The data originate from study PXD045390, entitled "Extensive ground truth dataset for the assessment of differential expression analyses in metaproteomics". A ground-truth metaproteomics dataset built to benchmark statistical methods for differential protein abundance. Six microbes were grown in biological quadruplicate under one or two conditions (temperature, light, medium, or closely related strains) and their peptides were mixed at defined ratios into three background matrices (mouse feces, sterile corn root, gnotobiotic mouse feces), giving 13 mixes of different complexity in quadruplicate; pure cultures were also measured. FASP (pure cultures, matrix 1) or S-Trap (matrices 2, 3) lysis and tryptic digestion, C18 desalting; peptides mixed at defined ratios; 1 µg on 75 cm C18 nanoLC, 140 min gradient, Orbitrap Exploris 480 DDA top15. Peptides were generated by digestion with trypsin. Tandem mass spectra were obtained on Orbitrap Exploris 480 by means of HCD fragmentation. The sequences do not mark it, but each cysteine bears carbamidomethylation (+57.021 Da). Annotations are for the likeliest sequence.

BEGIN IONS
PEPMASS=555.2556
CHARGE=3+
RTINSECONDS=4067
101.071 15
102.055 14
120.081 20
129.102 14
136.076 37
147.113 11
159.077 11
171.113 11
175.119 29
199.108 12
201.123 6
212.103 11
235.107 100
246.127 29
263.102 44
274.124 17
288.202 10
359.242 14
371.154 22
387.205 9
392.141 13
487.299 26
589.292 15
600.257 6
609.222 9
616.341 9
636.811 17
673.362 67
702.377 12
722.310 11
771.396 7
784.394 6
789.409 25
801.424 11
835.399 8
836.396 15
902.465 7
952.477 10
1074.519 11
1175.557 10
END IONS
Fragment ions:
- y1+, 175.119
- y2+, 288.202
- y3+, 359.242
- y4+, 487.299
- y5+, 616.341
- y6+, 673.362
- y7+, 801.424
- y8+, 902.465
- y10+, 1074.519
- y11+, 1175.557
- y12++, 636.811
- b2+, 263.102
- b3+, 392.141
- y7-NH3+, 784.394
- a2+, 235.107
- int. TG, 159.077
- int. PT-CO, 171.113
- int. PT, 199.108
- int. PTGD, 371.154
- int. PTGDTQ, 600.257
- immonium Q, 101.071
- immonium E, 102.055
- immonium F, 120.081
Sequence: DFEPTGDTQGEQAIR
Probability: 99%
Competing matches: none in contention
Calculated monoisotopic mass: 1662.7485 Da | Explained intensity: 67% | Cleavages seen: 12 of 14 | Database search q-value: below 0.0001 | Measured neutral mass: 1662.745 Da | Residues the ladder does not order: D1-F2, G6-D7